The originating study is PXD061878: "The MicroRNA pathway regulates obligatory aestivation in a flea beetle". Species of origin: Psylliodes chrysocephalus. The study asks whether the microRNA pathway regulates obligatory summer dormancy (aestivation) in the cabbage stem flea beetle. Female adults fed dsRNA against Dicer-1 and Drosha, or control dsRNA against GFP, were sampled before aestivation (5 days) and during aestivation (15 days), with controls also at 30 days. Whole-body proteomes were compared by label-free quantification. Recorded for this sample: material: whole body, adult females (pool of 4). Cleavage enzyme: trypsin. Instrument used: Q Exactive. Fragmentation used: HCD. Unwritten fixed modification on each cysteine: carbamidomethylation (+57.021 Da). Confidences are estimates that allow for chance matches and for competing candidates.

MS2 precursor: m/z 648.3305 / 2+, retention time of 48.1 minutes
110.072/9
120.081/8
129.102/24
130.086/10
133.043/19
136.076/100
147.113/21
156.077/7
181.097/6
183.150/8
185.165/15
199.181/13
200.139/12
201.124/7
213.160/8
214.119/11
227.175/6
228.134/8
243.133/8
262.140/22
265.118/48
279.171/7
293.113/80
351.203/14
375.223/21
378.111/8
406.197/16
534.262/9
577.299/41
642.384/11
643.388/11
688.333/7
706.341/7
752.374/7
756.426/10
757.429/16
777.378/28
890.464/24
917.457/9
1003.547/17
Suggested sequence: YEILAEPEFGK (confidence 99%)
Chemical formula: C61H90N12O19
Intensity explained: 66%
Order not fixed by the main ion series: Y1-E2, P7-E8, F9-G10
Fragment annotation:
- Y immonium, 136.076
- b2, 293.113
- a2, 265.118
- y5, 577.299
- y7, 777.378
- y1-H2O, 129.102
- y8, 890.464
- y1, 147.113
- y9, 1003.547
- b3, 406.197
- y3, 351.203
- internal IL-CO, 199.181
- y1-NH3, 130.086
- internal EI, 243.133
- F immonium, 120.081
- y6, 706.341
- y6-H2O, 688.333
- internal IL, 227.175